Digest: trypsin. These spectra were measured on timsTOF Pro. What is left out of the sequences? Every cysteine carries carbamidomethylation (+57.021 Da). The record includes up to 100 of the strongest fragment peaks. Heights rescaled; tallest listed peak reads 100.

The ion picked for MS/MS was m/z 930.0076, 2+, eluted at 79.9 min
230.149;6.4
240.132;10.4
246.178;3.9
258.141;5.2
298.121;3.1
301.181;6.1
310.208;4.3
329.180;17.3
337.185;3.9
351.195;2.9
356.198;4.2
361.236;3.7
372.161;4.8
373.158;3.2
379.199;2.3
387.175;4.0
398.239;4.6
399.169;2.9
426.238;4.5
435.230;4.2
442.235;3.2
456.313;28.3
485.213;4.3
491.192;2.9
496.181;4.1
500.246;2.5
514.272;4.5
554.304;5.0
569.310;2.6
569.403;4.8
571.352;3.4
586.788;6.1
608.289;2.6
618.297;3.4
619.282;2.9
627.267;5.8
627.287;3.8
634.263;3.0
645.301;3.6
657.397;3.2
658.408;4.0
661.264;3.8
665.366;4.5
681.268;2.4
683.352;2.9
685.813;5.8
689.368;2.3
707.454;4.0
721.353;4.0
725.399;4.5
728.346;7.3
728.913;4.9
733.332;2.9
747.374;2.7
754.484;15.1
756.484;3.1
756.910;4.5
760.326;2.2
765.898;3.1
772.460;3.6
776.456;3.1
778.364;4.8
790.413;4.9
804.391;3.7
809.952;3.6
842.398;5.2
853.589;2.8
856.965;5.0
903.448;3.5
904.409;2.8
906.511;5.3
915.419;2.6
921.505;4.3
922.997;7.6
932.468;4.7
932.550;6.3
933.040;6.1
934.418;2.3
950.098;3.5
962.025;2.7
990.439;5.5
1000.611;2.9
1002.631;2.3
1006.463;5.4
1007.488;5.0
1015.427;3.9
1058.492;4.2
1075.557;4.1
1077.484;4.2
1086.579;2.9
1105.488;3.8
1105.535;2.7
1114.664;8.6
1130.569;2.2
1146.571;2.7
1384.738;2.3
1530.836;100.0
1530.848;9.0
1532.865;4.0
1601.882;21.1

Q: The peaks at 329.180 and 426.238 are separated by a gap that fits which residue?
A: Gap 97.058: proline (P), residue mass 97.053.

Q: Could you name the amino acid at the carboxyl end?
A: Residue: lysine (K).

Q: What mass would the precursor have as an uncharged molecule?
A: By the relation M = (m/z − 1.00728) × 2, M is 1858.001 Da.

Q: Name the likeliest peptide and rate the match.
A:
1. GSIAPSMTNFVANLPLVK	99%

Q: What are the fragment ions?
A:
mz,ion
230.149,a3
240.132,b3-H2O
246.178,y2
258.141,b3
329.180,b4
398.239,a5
426.238,b5
456.313,y4
569.403,y5
665.366,y12-NH3++
754.484,y7
756.910,y14-H2O++
921.505,p-NH3++
1000.611,y9
1006.463,b10
1105.535,b11
1114.664,y10
1530.836,y14
1601.882,y15

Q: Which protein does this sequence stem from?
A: D-lactate dehydrogenase (Cytochrome) (Fjoh_4811, A5FAF2), residues 677 to 694.